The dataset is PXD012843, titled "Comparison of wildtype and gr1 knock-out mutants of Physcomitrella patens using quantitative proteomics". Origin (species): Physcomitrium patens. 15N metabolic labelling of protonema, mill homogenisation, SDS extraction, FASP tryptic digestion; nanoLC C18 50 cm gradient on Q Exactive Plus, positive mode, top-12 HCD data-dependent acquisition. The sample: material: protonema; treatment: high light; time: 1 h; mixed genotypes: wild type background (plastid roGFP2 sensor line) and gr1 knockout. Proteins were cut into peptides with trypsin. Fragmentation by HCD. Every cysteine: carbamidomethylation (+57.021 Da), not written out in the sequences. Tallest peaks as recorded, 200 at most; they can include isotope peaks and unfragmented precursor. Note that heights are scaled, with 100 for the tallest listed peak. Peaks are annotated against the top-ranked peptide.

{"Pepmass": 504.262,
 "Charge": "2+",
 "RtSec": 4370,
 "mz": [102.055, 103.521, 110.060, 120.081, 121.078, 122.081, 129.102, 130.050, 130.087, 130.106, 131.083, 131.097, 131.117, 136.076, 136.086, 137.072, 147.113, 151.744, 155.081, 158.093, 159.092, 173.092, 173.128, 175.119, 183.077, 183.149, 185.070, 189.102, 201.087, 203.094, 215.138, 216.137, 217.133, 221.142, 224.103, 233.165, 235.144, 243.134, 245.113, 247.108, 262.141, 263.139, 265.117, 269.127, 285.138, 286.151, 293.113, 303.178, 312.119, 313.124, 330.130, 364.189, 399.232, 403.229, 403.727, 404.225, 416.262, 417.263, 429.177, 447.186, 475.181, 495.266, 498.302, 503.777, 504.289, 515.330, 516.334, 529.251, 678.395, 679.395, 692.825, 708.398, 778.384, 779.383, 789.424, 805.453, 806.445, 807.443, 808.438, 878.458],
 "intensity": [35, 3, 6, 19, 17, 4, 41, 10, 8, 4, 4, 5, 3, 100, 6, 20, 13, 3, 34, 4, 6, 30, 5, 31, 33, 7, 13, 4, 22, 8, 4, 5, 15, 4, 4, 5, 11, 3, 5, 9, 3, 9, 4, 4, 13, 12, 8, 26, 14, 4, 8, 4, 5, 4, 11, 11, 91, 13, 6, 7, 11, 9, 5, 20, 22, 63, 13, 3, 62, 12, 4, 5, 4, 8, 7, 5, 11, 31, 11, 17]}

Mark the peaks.
102.055	a(1)
136.076	immonium Y
158.093	y(1)-NH3
173.092	a(2)
175.119	y(1)
183.077	b(2)-H2O
201.087	b(2)
235.144	int. YV-CO
263.139	int. YV
265.117	int. EY-CO
286.151	y(2)-NH3
293.113	int. EY
303.178	y(2)
312.119	b(3)-H2O
313.124	b(3)-H2O 13C
330.130	b(3)
399.232	y(3)-NH3
404.225	y(6) 2+
416.262	y(3)
417.263	y(3) 13C
475.181	b(4)-H2O
498.302	y(4)-NH3
515.330	y(4)
516.334	y(4) 13C
678.395	y(5)
679.395	y(5) 13C
789.424	y(6)-H2O
807.443	y(6)

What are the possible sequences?
EAEYVLQR - 99%

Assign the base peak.
The peak at m/z 136.076 is immonium Y: the immonium ion of tyrosine.

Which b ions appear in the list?
b2 and b3.

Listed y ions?
y1, y2, y3, y4, y5 and y6.

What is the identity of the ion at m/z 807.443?
That's y(6) at m/z 807.443, in other words the last 6 residues (EYVLQR), charge 1+.